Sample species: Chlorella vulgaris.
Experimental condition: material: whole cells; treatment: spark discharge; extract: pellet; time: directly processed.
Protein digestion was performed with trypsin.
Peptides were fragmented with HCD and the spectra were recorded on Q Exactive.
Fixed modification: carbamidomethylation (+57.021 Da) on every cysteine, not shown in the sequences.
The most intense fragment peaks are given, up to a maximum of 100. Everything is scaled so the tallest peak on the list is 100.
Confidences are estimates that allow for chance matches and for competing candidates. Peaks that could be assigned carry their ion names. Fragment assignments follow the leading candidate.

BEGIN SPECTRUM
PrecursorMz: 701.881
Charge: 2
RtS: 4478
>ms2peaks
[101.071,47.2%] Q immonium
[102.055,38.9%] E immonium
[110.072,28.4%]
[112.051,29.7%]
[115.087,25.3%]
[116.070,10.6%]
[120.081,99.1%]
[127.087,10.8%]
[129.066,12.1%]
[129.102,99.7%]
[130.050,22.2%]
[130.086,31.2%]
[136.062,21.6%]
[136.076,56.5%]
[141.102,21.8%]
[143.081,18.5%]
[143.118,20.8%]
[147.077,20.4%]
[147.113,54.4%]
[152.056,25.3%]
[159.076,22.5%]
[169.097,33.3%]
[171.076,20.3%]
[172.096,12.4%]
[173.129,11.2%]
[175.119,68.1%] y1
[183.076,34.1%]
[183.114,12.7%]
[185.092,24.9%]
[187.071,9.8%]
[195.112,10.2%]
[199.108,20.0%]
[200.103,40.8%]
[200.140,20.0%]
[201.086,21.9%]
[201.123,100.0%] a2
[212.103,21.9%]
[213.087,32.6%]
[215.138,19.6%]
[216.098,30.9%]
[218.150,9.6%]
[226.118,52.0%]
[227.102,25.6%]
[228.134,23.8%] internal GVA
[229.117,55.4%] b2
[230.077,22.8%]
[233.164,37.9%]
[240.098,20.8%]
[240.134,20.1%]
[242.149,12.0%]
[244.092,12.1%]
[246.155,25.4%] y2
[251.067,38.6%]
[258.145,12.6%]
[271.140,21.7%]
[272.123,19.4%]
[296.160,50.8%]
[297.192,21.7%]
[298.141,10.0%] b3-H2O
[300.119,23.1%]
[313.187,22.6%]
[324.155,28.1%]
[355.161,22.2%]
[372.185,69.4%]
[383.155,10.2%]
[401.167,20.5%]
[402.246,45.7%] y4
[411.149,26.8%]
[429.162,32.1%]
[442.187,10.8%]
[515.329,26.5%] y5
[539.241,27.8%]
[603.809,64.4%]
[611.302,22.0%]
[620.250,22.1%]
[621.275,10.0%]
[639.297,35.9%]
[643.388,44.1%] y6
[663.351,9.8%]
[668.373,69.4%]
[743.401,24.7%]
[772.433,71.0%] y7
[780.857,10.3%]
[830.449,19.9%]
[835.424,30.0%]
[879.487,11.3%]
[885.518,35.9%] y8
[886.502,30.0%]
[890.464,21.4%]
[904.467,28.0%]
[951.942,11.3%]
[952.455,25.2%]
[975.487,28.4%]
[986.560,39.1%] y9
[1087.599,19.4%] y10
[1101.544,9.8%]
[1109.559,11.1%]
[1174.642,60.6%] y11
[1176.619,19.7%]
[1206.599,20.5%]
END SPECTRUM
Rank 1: VESTTLEQLGVAR
Certainty: high, 99%
Close rivals: none
Chemical formula: C59H103N17O22; Theoretical neutral mass: 1401.7464 Da; Explained intensity: 24%; Bond coverage: 10 of 12; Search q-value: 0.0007; From protein: Uncharacterized protein (D9Q98_004118, A0A9D4TRC5); Species: Chlorella vulgaris